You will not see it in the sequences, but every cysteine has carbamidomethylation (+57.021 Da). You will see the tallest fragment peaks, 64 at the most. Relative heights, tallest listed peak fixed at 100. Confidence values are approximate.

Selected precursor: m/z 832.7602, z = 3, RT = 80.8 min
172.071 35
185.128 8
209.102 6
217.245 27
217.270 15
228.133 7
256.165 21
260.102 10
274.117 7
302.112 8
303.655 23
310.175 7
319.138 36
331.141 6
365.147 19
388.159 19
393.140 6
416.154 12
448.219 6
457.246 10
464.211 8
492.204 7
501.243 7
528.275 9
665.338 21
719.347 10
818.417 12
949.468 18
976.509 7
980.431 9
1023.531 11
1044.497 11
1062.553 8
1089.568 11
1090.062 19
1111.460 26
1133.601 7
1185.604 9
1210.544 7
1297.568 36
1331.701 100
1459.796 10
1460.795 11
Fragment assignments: y12 = 1331.70; b3 = 319.14; b2 = 172.07; y5 = 665.34; y21^2 13C = 1090.06; b5-17 = 416.15; y21^2 = 1089.57; y19-18^2 = 1023.53; y13 13C = 1460.80; y3 = 457.25; y13 = 1459.80; y4 = 528.28; b3-17 = 302.11; y9 = 1062.55; y10 = 1133.60; y2 = 310.18; int(GGI) = 228.13; int(HA) = 209.10; int(GGDY) = 393.14
Candidate: NGFGGIGGDYVKPTALANVHAFYK (highly likely, 90%)
Modifications: none | Mass error: -0.4 ppm | Matched intensity: 50% | Cleavages seen: 10 of 23 | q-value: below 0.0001 | Protein's organism: Streptococcus mutans | Precursor neutral mass: 2495.259 Da
Likely co-fragmented peptide: LAALSVMDQSTTWDK, 2+, precursor 833.41. Ions: b2 = 185.13; b3 = 256.17; y3 = 448.22; y8 = 980.43; y9 = 1111.46; y11 = 1297.57

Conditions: Sample from Streptococcus mutans serotype C. Sample conditions: material: cytoplasmic membrane; medium: Terleckyj defined medium; genotype: wild type. The proteins underwent trypsin digestion. The mass spectrometer used for acquisition was Q Exactive HF.